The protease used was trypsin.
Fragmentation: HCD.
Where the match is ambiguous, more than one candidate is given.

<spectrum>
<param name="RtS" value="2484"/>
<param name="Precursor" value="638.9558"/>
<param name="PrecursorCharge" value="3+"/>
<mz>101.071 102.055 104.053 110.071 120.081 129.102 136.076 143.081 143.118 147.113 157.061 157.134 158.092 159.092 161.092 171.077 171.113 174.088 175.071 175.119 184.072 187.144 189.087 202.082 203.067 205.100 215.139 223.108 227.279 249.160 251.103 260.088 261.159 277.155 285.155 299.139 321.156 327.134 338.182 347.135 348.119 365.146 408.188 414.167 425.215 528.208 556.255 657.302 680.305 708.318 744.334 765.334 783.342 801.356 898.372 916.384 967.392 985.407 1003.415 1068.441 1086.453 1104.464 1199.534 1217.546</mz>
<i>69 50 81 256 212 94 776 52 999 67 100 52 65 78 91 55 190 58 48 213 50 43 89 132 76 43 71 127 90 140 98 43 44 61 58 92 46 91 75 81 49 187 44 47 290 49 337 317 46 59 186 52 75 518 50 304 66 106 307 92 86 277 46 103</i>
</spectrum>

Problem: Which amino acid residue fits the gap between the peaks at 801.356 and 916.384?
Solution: It works out to 115.028, which fits aspartate (D) (residue mass 115.027).

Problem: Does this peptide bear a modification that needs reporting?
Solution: No reportable modification.

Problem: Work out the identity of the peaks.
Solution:
ion	m/z
y1	175.119
y2	338.182
y3	425.215
y4	556.255
y5	657.302
y6	744.334
y7	801.356
y8	916.384
y9	1003.415
y10	1104.464
y11	1217.546
b2	171.113
b3	285.155
y1-NH3	158.092
y2-NH3	321.156
y3-NH3	408.188
y7-H2O	783.342
y8-H2O	898.372
y9-H2O	985.407
y10-H2O	1086.453
y11-H2O	1199.534
b6-H2O	680.305
a2	143.118
int(TS-CO)	161.092
int(TS-H2O)	171.077
int(NS-CO)	174.088
int(SD-CO)	175.071
int(NS-H2O)	184.072
int(LT-CO)	187.144
int(TS)	189.087
int(NS)	202.082
int(SD)	203.067
int(LT)	215.139
int(SY-CO)	223.108
int(YL-CO)	249.160
int(SY)	251.103
int(SDG)	260.088
int(YL)	277.155
int(YY-CO)	299.139
int(YY)	327.134
int(NSY-H2O)	347.135
int(NSY)	365.146
int(SYY)	414.167
int(NSYY)	528.208
imm. M	104.053
imm. Y	136.076

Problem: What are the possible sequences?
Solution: GINSYYLTSDGSTMSYR
Confidence: 99%
Close rivals: none found

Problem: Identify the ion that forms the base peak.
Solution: The peak at m/z 143.118 is assigned to a2, which represents the first 2 residues (GI), charge 1+, minus CO.